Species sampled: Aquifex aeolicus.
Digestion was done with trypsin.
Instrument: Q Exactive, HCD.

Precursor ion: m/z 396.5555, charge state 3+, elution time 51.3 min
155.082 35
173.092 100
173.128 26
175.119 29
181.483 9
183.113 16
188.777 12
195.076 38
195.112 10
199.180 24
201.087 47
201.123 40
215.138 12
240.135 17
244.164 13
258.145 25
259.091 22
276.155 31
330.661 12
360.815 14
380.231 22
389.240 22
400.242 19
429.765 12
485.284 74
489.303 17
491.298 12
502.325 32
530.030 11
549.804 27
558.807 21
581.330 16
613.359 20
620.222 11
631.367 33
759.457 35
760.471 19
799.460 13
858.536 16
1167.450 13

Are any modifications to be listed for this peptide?
No modifications to list.

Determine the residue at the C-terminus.
That is lysine (K).

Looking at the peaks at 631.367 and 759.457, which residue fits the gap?
The separation is 128.090, consistent with lysine (K) at residue mass 128.095.

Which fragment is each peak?
173.092 a(2)
201.087 b(2)
258.145 y(2)-H2O
259.091 EE internal
276.155 y(2)
380.231 y(6)²⁺
389.240 y(3)
429.765 y(7)²⁺
485.284 y(8)-H2O²⁺
502.325 y(4)
549.804 y(9)-H2O²⁺
558.807 y(9)²⁺
613.359 y(5)-H2O
631.367 y(5)
759.457 y(6)
858.536 y(7)

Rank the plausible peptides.
AEEVKEILEK, almost certain, 99%

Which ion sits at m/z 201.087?
At m/z 201.087: b(2), corresponding to the first 2 residues (AE), charge 1+.

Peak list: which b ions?
b2.

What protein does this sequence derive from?
DNA polymerase I (polA, O67779), residues 537 to 546.

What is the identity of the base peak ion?
The identity of the m/z 173.092 peak is a(2): the first 2 residues (AE), charge 1+, minus CO.